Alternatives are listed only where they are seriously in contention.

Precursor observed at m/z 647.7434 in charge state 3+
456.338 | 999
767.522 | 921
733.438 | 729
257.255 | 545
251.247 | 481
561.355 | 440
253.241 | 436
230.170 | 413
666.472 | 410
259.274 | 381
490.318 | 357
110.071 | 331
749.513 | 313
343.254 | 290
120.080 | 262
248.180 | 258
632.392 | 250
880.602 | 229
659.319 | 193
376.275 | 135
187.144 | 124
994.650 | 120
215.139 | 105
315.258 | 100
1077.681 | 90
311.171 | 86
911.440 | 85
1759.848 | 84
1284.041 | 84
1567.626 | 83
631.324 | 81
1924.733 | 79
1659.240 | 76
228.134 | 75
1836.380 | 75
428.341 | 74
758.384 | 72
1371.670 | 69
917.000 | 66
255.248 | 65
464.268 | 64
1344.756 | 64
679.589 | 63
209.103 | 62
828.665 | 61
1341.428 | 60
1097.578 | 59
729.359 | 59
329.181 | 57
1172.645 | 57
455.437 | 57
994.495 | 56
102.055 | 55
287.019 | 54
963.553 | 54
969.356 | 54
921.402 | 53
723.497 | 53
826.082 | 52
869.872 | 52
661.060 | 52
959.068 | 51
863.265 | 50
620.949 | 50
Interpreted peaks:
internal-IT-CO: 187.144
internal-IT: 215.139
internal-LN: 228.134
tag ion: 230.170
internal-TLN-H2O: 311.171
a1: 315.258
internal-TLN: 329.181
b1: 343.254
y1: 376.275
a2: 428.341
b2: 456.338
y2: 490.318
y3: 561.355
y4: 632.392
b4: 666.472
y5: 733.438
b5-H2O: 749.513
b5: 767.522
b6: 880.602
b7: 994.650
b8-H2O: 1077.681
Sequences that fit:
  [TMT6plex]-LIPITLNTITAANK[TMT6plex] (99%)
Monoisotopic mass: 1940.2076 Da | Precursor error: +0.4 ppm | Cleavages seen: 11 of 13 | Protein match: Electron transfer flavoprotein subunit alpha (MGAL_10B018844, A0A8B6GN87) | Protein positions: 35-48 | Residues whose order the peaks leave open: P3-I4, T8-I9

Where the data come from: Sample species: Mytilus galloprovincialis. Experimental condition: run type: fraction series; material: gills; mixed conditions: control, solvent control (acetone) and TDCPP 10 µg/L at 7 and 28 days; extract: high pH reversed-phase peptide fraction; fraction: fraction 8. Proteins were proteolysed with trypsin. Acquisition instrument: LTQ Orbitrap Elite.